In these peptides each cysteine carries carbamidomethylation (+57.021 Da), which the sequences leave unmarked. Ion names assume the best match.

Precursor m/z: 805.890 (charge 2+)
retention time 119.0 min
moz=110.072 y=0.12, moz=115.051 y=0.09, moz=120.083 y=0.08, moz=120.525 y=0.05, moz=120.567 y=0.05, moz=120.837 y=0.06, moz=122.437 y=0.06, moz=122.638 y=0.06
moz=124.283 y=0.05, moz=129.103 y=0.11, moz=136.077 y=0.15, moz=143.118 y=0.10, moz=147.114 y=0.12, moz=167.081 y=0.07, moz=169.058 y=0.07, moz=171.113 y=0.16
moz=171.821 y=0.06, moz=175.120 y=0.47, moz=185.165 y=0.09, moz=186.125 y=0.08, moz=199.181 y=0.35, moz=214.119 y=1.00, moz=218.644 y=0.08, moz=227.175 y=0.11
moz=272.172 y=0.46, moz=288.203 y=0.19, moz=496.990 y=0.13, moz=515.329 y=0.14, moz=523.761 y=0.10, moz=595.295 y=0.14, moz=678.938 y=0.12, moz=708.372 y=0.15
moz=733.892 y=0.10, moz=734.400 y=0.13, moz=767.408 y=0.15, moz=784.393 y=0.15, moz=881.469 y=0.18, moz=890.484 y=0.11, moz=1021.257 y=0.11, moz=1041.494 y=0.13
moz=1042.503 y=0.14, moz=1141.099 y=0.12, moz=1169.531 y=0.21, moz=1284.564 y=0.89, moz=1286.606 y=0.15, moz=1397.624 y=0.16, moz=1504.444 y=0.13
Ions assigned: Imm-H = 110.072 | b_1 = 115.051 | y_1 = 175.120 | a_2 = 186.125 | internal IL-CO = 199.181 | b_2 = 214.119 | internal IL = 227.175 | y_2 = 288.203 | y_4 = 515.329 | y_6 = 767.408 | y_7 = 881.469 | y_8 = 1041.494 | y_8 isotope = 1042.503 | y_9 = 1169.531 | y_10 = 1284.564
Putative peptide: [+43.0058]-AVIDQCNHDNILR
ID confidence: 99%
Theoretical neutral mass: 1609.7631 Da; Share of listed intensity explained: 54%; Cleavages seen: 10 of 12; Protein match: Integrin alpha-2 (ITGA2, P17301); Position in protein: 294-306; Protein's organism: Homo sapiens

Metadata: The sample under study is from Homo sapiens. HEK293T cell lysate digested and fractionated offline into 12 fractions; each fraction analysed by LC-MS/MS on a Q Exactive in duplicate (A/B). Sample conditions: strain: HEK293T; material: cells; method: Q Exactive, data-dependent MS/MS. The digestion used trypsin. Fragmentation method: HCD.